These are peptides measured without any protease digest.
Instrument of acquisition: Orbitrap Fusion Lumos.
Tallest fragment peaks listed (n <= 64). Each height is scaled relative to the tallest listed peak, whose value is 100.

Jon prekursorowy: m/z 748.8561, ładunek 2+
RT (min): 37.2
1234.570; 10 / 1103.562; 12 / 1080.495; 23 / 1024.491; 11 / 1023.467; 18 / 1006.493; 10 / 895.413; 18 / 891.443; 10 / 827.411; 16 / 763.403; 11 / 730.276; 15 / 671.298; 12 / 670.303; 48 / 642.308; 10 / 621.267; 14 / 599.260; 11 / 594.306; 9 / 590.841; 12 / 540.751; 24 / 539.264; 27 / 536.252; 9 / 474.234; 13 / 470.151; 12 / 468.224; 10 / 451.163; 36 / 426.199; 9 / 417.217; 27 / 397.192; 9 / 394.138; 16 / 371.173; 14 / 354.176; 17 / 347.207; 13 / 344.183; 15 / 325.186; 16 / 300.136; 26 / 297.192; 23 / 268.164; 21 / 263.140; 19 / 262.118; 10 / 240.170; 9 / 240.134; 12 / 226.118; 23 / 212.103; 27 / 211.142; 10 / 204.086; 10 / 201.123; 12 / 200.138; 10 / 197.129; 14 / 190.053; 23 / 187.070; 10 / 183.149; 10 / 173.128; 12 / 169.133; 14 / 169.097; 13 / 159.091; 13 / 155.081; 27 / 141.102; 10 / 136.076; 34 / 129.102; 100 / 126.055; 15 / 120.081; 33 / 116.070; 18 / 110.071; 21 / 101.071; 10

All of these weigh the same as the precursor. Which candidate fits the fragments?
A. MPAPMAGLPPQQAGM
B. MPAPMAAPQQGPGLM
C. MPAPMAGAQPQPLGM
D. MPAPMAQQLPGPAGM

MPAPMAAPQQGPGLM, listed as B.

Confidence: 99%
Peaks accounted for:
263.140	y2 +LM
417.217	y4 +PG
474.234	y5 +G
827.411	y8 +PQQ
300.136	b3 +MPA
397.192	b4 +P
599.260	b6 +MA
670.303	b7 +A
895.413	b9 +PQ
1023.467	b10 +Q
1080.495	b11 +G
1234.570	b13 +PG
642.308	a7
212.103	GPG internal
240.134	AAP internal
268.164	PGL internal
325.186	GPGL internal
354.176	PQQ internal
371.173	APMA internal
468.224	PAPMA internal
539.264	PAPMAA internal
101.071	imm(Q)